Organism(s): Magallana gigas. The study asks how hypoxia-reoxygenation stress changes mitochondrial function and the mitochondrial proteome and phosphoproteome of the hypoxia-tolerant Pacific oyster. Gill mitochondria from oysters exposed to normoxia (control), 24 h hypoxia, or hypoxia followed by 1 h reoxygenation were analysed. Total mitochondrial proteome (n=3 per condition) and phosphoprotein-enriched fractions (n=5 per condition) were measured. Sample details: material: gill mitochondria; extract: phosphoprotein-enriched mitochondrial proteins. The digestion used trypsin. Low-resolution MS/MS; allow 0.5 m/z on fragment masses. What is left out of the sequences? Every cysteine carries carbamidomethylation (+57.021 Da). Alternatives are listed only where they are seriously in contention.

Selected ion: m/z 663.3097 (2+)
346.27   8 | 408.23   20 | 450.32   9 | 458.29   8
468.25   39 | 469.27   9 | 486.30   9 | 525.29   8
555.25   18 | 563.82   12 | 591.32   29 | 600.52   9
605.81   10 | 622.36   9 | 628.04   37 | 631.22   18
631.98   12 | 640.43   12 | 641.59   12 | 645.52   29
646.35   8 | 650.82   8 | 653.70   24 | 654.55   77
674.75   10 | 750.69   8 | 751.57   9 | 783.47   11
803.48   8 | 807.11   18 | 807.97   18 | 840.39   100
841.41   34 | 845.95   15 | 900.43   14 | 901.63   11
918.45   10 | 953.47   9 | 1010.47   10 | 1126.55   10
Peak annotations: y4 408.23, a7 458.29, b7-H2O 468.25, b7-H2O M+1 469.27, b7 486.30, b8-H2O 525.29, y5 555.25, y13++ 591.32, p-H2O++ 654.55, y7 783.47, y8 840.39, y8 M+1 841.41, b11-H2O 900.43, b11 918.45, y9 953.47, y10 1010.47
Sequence: GSGGGGIGDLFGM(ox)GK
Conf.: very strong, 99%
Lower-ranked matches: -
PTMs: oxidation on M13 | Theoretical neutral mass: 1324.6082 Da | Error: -2.5 ppm | Backbone bonds with an ion: 7 of 14